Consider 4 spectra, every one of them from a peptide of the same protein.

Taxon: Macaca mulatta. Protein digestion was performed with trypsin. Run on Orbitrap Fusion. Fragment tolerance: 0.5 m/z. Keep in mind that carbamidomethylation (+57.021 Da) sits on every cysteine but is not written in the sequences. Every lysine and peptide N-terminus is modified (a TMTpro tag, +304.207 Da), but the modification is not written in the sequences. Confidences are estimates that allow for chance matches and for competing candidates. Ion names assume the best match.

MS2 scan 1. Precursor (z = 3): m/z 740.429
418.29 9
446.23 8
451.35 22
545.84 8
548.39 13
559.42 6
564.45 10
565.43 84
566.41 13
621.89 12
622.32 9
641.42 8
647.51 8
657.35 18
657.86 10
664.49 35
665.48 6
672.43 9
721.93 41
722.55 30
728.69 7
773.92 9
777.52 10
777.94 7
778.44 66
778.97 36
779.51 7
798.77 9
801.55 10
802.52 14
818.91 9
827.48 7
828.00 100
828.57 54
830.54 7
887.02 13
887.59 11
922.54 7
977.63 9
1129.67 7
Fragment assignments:
451.35,y1
565.43,y2
664.49,y3
777.52,y4
977.63,y6
545.84,y7(2+)
418.29,b1
802.52,b5
1129.67,b8
621.89,b9(2+)
657.35,b10(2+)
721.93,b11(2+)
778.44,b12(2+)
828.00,b13(2+)
548.39,y2-17
647.51,y3-17
818.91,b13-18(2+)
566.41,y2 isotope
665.48,y3 isotope
Possible peptides:
- LPDATPTELAELVNK (confidence 0.99)

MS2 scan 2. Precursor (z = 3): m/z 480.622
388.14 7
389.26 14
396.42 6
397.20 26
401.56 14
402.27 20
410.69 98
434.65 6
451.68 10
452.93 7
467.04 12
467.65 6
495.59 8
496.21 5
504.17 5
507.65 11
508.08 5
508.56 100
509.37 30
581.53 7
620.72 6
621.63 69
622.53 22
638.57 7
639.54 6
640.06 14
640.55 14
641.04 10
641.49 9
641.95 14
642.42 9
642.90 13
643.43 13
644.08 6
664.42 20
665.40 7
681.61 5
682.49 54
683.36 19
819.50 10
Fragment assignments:
451.68,y1
508.56,y2
621.63,y3
504.17,y6(2+)
581.53,b2
682.49,b3
819.50,b4
410.69,b4(2+)
467.04,b5(2+)
401.56,b4-18(2+)
509.37,y2 isotope
622.53,y3 isotope
683.36,b3 isotope
Possible peptides:
- EFTHLGK (confidence 0.99)

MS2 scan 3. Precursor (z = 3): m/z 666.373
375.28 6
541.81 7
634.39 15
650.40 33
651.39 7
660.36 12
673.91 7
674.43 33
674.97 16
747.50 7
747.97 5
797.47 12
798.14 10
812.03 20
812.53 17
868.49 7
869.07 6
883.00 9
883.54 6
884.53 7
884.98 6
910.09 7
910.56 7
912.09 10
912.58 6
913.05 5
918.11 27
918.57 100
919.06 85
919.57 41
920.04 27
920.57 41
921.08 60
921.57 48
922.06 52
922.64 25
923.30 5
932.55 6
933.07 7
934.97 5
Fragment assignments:
375.28,y3
797.47,y10(2+)
650.40,b3
541.81,b4(2+)
673.91,b6(2+)
747.50,b7(2+)
812.03,b8(2+)
868.49,b9(2+)
912.09,b10(2+)
634.39,y5-17
660.36,parent-18(3+)
Possible peptides:
- VMDKYTFELSR (confidence 0.99)

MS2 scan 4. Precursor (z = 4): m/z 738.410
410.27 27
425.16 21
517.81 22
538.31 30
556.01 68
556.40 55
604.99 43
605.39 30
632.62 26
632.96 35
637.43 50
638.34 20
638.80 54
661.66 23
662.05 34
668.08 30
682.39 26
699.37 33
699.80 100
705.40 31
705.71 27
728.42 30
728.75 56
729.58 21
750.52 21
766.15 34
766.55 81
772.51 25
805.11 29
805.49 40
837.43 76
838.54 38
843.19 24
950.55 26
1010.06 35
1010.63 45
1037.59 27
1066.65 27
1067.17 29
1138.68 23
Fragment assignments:
425.16,y3
538.31,y4
637.43,y5
750.52,y6
837.43,y7
950.55,y8
1037.59,y9
1138.68,y10
1010.06,y15(2+)
1066.65,y16(2+)
682.39,b3
410.27,b4(2+)
605.39,b10(3+)
638.80,b11(3+)
805.49,b16(3+)
843.19,b17(3+)
705.71,b13(3+) or y16-18(3+)
638.34,y5 isotope
838.54,y7 isotope
Possible peptides:
- EFTHLGKEDFTSLSLVLYSR (confidence 0.99)

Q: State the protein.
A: Vitamin D-binding protein (GC, F6WR51).

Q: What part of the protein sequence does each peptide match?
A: EFTHLGK (47-53), EFTHLGKEDFTSLSLVLYSR (47-66), VMDKYTFELSR (358-368), LPDATPTELAELVNK (446-460).

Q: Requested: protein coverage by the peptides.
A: Residue count: 46 covered of 509 total (9%).